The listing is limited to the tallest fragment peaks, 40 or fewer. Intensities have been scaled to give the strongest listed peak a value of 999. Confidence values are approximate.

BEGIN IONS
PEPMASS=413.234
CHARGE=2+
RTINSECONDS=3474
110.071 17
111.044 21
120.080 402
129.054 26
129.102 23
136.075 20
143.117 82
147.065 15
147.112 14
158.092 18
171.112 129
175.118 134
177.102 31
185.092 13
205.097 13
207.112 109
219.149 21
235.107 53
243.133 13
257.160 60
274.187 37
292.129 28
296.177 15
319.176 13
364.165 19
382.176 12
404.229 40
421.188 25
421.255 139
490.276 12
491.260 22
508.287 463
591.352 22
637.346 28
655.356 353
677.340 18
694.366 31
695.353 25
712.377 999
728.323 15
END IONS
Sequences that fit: {"LGFSFVR": "tentative, 50%", "IGFSFVR": "tentative, 50%"}
Mass alone cannot separate the I and L versions.
Matched peaks, assuming the first: 120.080: immonium F, 143.117: a2, 158.092: y1-NH3, 171.112: b2, 175.118: y1, 177.102: int GF-CO, 205.097: int GF, 207.112: int FS-CO, 235.107: int FS, 257.160: y2-NH3, 274.187: y2, 292.129: int GFS, 319.176: y5-H2O++, 364.165: int FSF-H2O, 382.176: int FSF, 404.229: prec-H2O++, 421.255: y3, 490.276: y4-H2O, 491.260: y4-NH3, 508.287: y4, 637.346: y5-H2O, 655.356: y5, 694.366: y6-H2O, 695.353: y6-NH3, 712.377: y6

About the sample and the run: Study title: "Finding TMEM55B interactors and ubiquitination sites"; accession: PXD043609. The biological source of the sample is Homo sapiens. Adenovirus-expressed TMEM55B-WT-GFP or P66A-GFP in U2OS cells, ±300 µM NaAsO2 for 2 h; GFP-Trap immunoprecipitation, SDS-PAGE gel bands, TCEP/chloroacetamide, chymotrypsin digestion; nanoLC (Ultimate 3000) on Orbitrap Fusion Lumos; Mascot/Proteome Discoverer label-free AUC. Experimental condition: strain: U2OS; material: cells; genotype: overexpression of TMEM55B-GFP; extract: GFP immunoprecipitation, gel bands. Instrument: Orbitrap Fusion Lumos (fragmentation by HCD).